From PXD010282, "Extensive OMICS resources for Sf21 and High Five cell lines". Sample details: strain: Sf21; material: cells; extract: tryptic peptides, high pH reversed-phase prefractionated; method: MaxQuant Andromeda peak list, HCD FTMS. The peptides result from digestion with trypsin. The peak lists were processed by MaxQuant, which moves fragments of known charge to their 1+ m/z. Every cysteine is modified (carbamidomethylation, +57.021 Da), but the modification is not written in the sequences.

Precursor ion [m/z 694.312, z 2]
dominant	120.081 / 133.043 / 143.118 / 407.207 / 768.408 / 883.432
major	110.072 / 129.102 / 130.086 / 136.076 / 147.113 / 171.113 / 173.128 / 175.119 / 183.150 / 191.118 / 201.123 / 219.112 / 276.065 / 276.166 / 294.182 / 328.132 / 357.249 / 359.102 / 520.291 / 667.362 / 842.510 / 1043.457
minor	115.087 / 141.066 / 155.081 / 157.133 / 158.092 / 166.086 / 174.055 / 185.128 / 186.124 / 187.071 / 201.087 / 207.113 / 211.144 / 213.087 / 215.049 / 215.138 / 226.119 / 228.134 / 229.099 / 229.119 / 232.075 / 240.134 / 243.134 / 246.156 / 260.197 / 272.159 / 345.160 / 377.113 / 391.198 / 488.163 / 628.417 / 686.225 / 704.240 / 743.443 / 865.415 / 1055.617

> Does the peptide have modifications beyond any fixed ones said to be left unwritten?
No, there is none to report.

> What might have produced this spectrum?
#1 CLACDTFLMTR (prob. 98%)

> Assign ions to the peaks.
  120.081 imm F
  133.043 a1
  157.133 internal-LA-CO
  158.092 y1-NH3
  175.119 y1
  185.128 internal-LA
  232.075 internal-AC
  276.065 internal-CD
  276.166 y2
  345.160 b3
  359.102 internal-CDT-H2O
  377.113 internal-CDT
  407.207 y3
  520.291 y4
  667.362 y5
  768.408 y6
  883.432 y7
  1043.457 y8

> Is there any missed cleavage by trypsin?
Zero.